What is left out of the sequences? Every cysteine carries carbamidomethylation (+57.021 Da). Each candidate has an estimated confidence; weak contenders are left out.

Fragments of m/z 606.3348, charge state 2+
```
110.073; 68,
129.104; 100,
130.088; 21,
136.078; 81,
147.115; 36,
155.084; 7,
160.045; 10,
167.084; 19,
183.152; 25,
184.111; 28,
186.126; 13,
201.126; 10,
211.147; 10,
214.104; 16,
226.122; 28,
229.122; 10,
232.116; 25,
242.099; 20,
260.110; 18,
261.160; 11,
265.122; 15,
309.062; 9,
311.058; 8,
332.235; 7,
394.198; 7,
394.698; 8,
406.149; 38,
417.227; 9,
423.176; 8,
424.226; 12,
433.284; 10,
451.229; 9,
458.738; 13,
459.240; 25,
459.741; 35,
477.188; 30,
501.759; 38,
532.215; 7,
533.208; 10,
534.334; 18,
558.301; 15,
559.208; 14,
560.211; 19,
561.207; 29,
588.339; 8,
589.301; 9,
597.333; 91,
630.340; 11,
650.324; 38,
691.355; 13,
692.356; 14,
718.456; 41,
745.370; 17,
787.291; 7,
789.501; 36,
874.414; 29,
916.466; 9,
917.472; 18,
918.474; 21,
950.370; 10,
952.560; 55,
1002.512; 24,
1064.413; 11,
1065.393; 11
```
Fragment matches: 147.115 [y1 +K] | 332.235 [y3 +GK] | 433.284 [y4 +T] | 534.334 [y5 +T] | 718.456 [y7 +LA] | 789.501 [y8 +A] | 952.560 [y9 +Y] | 260.110 [b2 +QM] | 423.176 [b3 +Y] | 129.104 [y1-H2O] | 130.088 [y1-NH3] | 588.339 [y6-NH3] | 242.099 [b2-H2O] | 406.149 [b3-NH3] | 477.188 [b4-NH3] | 232.116 [a2] | 597.333 [precursor-H2O++] | 136.078 [imm(Y)]
Match: QMYALATTGKK
Estimated confidence: almost certain
Molecular formula: C53H90N14O16S
Precursor mass error: +14.1 ppm
Intensity explained: 45%
Backbone bonds with an ion: 7 of 10
Protein: Pseudouridine synthase (rluB, A0A1D2LJ05)
Location: 232-242
Species: Brochothrix thermosphacta
Precursor neutral mass: 1210.655 Da
Stretches of unproven order: Q1-M2, L5-A6, G9-K10

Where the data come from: The sample: material: bacterial cells; medium: meat simulation medium; time: exponential growth phase. Digestion was done with trypsin. Tandem mass spectra were obtained on Q Exactive HF-X by means of HCD fragmentation.